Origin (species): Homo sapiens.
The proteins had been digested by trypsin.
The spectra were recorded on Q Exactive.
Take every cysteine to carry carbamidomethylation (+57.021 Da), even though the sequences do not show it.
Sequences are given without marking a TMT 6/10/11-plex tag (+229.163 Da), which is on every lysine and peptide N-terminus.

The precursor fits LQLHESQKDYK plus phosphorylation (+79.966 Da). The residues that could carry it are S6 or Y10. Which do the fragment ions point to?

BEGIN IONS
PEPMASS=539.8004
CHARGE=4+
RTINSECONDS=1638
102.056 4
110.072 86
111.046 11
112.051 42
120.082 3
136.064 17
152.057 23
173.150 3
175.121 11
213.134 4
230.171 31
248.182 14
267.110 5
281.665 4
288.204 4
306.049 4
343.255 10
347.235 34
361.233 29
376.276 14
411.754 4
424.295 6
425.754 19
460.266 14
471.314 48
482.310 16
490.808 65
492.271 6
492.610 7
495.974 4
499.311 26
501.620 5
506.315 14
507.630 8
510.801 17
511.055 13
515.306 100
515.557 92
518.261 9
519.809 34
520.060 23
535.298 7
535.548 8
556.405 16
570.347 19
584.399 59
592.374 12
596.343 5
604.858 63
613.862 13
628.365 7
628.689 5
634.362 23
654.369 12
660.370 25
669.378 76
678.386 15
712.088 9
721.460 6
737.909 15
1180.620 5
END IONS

Site: S6. Peptide: LQLHES(ph)QKDYK. There is a fit between y4 2+ at 506.315, y5 2+ at 570.347 and y3 at 654.369 and S6, and none between y4 2+ at 506.315, y5 2+ at 570.347 and y3 at 654.369 and Y10.

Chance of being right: 0.99
Ions assigned: 515.31 (p-H3PO4 4+), 515.56 (p-H3PO4 4+ isotope), 110.07 (imm. H), 669.38 (y7-H3PO4 2+), 604.86 (y6-H3PO4 2+), 584.40 (b3), 471.31 (b2), 230.17 (cleaved tag), 361.23 (b4 2+), 425.75 (b5 2+), 570.35 (y5 2+), 556.41 (a3), 737.91 (y8-H3PO4 2+), 376.28 (y1), 460.27 (b6-H3PO4 2+), 506.32 (y4 2+), 654.37 (y3), 343.26 (b1), 535.55 (p-NH3 4+), 535.30 (p-H2O 4+), 721.46 (b4), 267.11 (internal-HE), 102.06 (imm. E)